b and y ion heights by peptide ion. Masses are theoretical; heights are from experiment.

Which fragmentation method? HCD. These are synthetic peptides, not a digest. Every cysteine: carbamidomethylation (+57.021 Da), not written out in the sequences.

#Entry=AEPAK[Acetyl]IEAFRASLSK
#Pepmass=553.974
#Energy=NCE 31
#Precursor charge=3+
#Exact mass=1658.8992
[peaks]
147.113   48 = y1
201.087   177 = b2
234.145   64 = y2
347.229   16 = y3
440.256   32 = y8 2+
504.777   48 = y9 2+
561.319   129 = y10 2+
646.372   274 = y11 2+
661.399   16 = y6
681.891   338 = y12 2+
730.417   999 = y13 2+
808.468   32 = y7
879.505   48 = y8
1008.547   113 = y9
1121.631   113 = y10
1291.737   16 = y11

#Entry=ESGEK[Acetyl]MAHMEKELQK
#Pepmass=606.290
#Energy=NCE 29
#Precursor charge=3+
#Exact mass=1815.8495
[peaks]
147.113   170 = y1
217.082   90 = b2
274.103   50 = b3
275.171   70 = y2
323.200   10 = y5 2+
387.721   20 = y6 2+
388.255   100 = y3
453.242   70 = y7 2+
517.298   70 = y4
521.771   320 = y8 2+
557.290   569 = y9 2+
622.810   849 = y10 2+
645.393   80 = y5
707.863   999 = y11 2+
771.850   30 = b13 2+
772.384   160 = y12 2+
774.436   100 = y6
800.895   579 = y13 2+
835.879   40 = b14 2+
844.411   170 = y14 2+
905.476   160 = y7
1042.535   70 = y8
1113.572   40 = y9
1244.613   20 = y10

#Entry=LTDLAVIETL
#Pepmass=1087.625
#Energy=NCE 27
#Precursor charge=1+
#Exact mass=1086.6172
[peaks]
215.139   40 = b2
233.150   50 = y2
330.166   190 = b3
362.192   30 = y3
443.250   170 = b4
475.276   30 = y4
514.287   629 = b5
574.345   40 = y5
613.356   999 = b6
645.382   10 = y6
726.440   250 = b7
855.482   140 = b8
956.530   60 = b9

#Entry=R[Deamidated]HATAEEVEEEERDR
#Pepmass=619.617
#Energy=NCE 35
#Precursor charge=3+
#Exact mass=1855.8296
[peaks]
175.119   170 = y1
223.627   40 = y3 2+
288.148   50 = y4 2+
290.146   20 = y2
352.670   40 = y5 2+
417.191   70 = y6 2+
531.247   70 = y8 2+
575.290   20 = y4
595.768   70 = y9 2+
660.289   70 = y10 2+
695.808   150 = y11 2+
746.332   509 = y12 2+
781.850   999 = y13 2+
833.375   20 = y6
850.380   60 = y14 2+

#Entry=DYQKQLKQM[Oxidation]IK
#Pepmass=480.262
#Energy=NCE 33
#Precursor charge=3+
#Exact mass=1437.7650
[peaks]
147.113   999 = y1
260.197   151 = y2
279.098   303 = b2
332.197   91 = y5 2+
388.739   91 = y6 2+
407.156   121 = b3
407.232   121 = y3
452.768   121 = y7 2+
516.815   787 = y8 2+
535.291   333 = y4
580.845   605 = y9 2+
590.295   61 = b9 2+
662.376   151 = y10 2+
776.470   91 = y6
904.528   91 = y7